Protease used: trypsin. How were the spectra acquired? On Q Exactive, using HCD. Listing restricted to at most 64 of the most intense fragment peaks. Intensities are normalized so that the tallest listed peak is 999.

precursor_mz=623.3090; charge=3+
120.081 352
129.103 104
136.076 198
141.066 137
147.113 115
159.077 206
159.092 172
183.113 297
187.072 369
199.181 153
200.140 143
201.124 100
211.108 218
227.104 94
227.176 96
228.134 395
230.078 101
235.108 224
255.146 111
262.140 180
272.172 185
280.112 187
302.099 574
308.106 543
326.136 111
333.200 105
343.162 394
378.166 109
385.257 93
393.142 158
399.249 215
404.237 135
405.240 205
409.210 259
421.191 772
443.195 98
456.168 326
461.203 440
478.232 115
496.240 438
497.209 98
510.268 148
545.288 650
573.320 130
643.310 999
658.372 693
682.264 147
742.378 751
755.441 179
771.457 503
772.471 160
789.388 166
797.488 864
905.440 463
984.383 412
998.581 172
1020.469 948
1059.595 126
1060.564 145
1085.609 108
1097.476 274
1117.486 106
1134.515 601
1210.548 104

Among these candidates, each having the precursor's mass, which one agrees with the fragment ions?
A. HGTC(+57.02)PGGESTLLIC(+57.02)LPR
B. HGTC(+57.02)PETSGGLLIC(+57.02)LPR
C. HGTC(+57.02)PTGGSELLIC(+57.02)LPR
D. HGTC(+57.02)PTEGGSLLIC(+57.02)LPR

Choice B (HGTC(+57.02)PETSGGLLIC(+57.02)LPR). Matched b and y ion counts: 9 for A, 12 for B, 9 for C and 10 for D.

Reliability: confident, 99%
Ions assigned:
int. GGL 228.13
y2-NH3 255.15
y2 272.17
y3 385.26
b4 456.17
y4 545.29
y5 658.37
b6 682.26
y6 771.46
b10 984.38
y9 998.58
y10 1085.61
b11 1097.48
b12 1210.55